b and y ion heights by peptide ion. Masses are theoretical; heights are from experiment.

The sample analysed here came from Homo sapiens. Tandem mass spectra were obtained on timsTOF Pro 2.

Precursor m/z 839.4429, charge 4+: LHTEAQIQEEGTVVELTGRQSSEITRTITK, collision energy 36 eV
340.672 66 b6++
352.198 65 b3
397.214 46 b7++
481.241 23 b4
525.764 63 b9++
552.278 46 b5
590.286 70 b10++
669.320 30 b12++
680.336 19 b6
738.910 27 y13++
768.389 77 b14++
789.434 39 y14++
793.420 9 b7
845.976 47 y15++
910.497 54 y16++
921.479 28 b8
960.031 64 y17++
961.568 58 y8
1009.566 66 y18++
1050.521 20 b9
1060.089 52 y19++
1088.600 87 y20++
1153.122 100 y21++
1236.585 20 b11
1281.672 20 y23++

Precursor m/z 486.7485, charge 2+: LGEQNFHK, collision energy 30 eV
284.172 70 y2
300.155 86 b3
428.214 34 b4
431.240 89 y3
542.257 75 b5
545.283 81 y4
673.342 62 y5
802.384 62 y6
826.384 45 b7
859.406 100 y7

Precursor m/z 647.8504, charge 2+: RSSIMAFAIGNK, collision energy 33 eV
261.156 42 y2
318.177 100 y3
431.261 42 y4
575.297 52 b5
646.334 19 b6
649.367 58 y6
720.404 32 y7
793.403 56 b7
864.440 50 b8
964.528 21 y9
977.524 46 b9
1034.545 20 b10
1051.560 34 y10
1148.588 58 b11

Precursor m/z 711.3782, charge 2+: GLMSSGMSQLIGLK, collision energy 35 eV
317.218 82 y3
389.185 82 b4
430.302 11 y4
543.386 71 y5
671.445 65 y6
758.477 100 y7
879.370 54 b9
889.518 24 y8
946.539 49 y9
992.454 65 b10
1033.571 84 y10
1120.603 25 y11
1251.644 50 y12

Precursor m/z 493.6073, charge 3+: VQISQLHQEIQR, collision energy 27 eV
303.178 57 y2
405.714 49 y6++
416.262 46 y3
462.257 100 y7++
545.304 69 y4
569.802 77 y9++
626.344 85 y10++
673.363 43 y5
690.373 42 y11++
810.422 43 y6
923.506 51 y7
1051.564 25 y8
1138.596 49 y9

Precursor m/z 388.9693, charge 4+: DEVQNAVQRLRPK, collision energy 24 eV
245.077 48 b2
399.259 73 y6++
448.793 59 y7++
472.204 42 b4
484.312 40 y8++
513.351 49 y4
541.333 68 y9++
586.247 30 b5
605.362 100 y10++
657.284 31 b6
797.510 37 y6
896.579 46 y7

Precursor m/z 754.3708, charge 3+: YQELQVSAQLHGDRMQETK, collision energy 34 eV
248.160 58 y2
292.129 85 b2
421.172 48 b3
534.256 43 b4
662.314 53 b5
707.349 100 y12++
750.865 69 y13++
761.383 54 b6
792.403 59 y6
800.399 53 y14++
864.428 51 y15++
920.970 44 y16++
985.492 61 y17++
1049.521 58 y18++
1058.000 39 b18++
1101.511 36 y9
1354.675 8 b12

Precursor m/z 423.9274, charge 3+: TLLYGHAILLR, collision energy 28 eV
288.203 29 y2
361.737 35 y6++
390.248 36 y7++
401.287 36 y3
471.780 52 y8++
514.371 100 y4
528.322 46 y9++
585.408 85 y5
722.467 34 y6
779.489 75 y7
942.552 35 y8

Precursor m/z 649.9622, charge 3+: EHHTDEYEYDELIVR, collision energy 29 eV
267.109 65 b2
274.187 45 y2
387.271 70 y3
456.678 54 b7++
500.355 26 y4
521.199 100 b8++
600.301 37 y9++
602.731 70 b9++
620.242 39 b5
629.398 55 y5
660.244 78 b10++
724.766 33 b11++
744.425 34 y6
749.285 27 b6
781.307 53 b12++
907.488 21 y7
912.348 39 b7
1036.531 31 y8
1041.391 48 b8
1448.524 26 b11

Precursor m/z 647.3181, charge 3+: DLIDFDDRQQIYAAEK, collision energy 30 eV
342.202 26 b3
418.230 51 y4
553.801 62 y9++
581.293 42 y5
611.315 58 y10++
623.789 98 b10++
668.828 100 y11++
742.362 56 y12++
799.876 83 y13++
834.352 49 b7
856.418 80 y14++
990.453 45 b8